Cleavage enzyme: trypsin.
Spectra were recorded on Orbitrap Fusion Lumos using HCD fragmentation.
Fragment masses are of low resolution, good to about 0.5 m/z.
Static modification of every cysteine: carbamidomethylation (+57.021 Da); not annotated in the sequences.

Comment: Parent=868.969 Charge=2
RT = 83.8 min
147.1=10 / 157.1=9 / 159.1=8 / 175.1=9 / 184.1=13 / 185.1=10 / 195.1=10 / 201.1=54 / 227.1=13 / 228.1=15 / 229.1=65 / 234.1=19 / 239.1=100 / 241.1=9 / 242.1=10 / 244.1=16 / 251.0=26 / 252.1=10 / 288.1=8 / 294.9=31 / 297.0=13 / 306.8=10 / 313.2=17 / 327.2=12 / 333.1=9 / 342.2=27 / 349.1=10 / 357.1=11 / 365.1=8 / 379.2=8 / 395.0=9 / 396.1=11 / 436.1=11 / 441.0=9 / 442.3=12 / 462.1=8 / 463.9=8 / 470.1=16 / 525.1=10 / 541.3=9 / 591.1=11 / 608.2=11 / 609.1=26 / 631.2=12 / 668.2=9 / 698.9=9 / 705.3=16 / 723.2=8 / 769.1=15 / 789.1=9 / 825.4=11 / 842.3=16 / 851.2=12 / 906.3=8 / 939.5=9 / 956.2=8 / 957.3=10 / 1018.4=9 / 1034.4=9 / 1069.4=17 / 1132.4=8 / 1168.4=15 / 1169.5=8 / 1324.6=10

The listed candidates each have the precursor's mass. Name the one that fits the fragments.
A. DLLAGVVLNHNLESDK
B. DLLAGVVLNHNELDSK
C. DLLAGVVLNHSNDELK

Select B (DLLAGVVLNHNELDSK). The matched b and y ions number 14 for A, 16 for B and 12 for C.

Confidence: 99%
Marked peaks:
m/z 147.1: y1
m/z 201.1: a2
m/z 229.1: b2
m/z 234.1: y2
m/z 342.2: b3
m/z 349.1: y3
m/z 395.0: b4-H2O
m/z 442.3: a5
m/z 462.1: y4
m/z 470.1: b5
m/z 541.3: a6
m/z 591.1: y5
m/z 668.2: b7
m/z 705.3: y6
m/z 825.4: y7-NH3
m/z 842.3: y7
m/z 956.2: y8
m/z 1069.4: y9
m/z 1168.4: y10
m/z 1169.5: y10+i
m/z 1324.6: y12